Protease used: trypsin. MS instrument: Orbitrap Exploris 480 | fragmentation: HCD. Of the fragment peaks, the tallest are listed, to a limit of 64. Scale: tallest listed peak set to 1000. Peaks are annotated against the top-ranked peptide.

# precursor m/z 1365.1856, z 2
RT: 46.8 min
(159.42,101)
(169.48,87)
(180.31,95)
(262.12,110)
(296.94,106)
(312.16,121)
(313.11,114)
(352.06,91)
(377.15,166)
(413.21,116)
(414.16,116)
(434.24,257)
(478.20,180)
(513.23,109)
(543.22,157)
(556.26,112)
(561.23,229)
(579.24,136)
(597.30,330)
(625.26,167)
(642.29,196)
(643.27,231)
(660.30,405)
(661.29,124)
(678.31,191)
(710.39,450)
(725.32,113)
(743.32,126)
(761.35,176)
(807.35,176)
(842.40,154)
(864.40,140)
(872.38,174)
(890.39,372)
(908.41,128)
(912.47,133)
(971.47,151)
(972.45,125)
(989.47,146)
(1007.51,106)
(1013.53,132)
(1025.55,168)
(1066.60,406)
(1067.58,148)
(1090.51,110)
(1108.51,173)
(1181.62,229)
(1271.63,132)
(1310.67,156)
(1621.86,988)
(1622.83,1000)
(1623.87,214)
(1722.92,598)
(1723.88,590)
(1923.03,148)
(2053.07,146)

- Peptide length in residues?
  24 amino acid residues.

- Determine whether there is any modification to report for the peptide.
  No.

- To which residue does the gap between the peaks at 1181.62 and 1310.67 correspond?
  The residue matching the gap of 129.05 is glutamate (E), residue mass 129.04.

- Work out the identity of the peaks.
  434.24: y3
597.30: y4
710.39: y5
1066.60: y9
1181.62: y10
1310.67: y11
1621.86: y14
1722.92: y15
1923.03: y17
262.12: b2
377.15: b3
478.20: b4
579.24: b5
678.31: b6
807.35: b7
908.41: b8
1108.51: b10
561.23: b5-H2O
660.30: b6-H2O
661.29: b6-NH3
890.39: b8-H2O
989.47: b9-H2O
1090.51: b10-H2O

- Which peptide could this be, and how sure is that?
  FNDTTVETVTPLTEDGSLVLYTWK
How sure: 99%
Competing matches: none

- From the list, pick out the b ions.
  b2, b3, b4, b5, b6, b7, b8 and b10.